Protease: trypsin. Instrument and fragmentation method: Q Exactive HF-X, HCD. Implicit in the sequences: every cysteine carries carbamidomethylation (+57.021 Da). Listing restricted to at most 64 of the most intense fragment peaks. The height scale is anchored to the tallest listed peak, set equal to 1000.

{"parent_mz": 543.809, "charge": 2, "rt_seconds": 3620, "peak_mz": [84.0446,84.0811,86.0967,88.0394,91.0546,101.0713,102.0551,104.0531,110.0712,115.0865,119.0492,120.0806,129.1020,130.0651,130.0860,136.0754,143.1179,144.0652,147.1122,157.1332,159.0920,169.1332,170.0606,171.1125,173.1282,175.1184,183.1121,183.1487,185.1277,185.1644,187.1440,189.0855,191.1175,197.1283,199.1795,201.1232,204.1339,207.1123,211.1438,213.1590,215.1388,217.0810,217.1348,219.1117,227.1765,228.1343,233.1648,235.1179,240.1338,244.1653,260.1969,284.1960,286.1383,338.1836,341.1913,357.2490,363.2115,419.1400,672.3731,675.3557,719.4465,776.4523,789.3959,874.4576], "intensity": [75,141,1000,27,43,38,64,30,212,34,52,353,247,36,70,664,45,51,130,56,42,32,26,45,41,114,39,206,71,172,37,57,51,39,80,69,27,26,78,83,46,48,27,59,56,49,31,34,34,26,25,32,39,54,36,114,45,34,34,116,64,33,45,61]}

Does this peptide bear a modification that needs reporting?
Negative.

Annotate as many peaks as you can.
147.1122: y1
204.1339: y2
341.1913: y3
874.4576: y8
213.1590: b2
284.1960: b3
129.1020: y1-H2O
130.0860: y1-NH3
185.1644: a2
84.0811: K-NH3 immonium
86.0967: L/I immonium
104.0531: M immonium
110.0712: H immonium
120.0806: F immonium

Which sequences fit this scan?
{"IVAMALFHGK": "near certain, 98%"}

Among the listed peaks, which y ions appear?
y1, y2, y3 and y8.

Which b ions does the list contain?
b2 and b3.

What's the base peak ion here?
The signal at m/z 86.0967 is annotated L/I immonium: the immonium ion of leucine or isoleucine.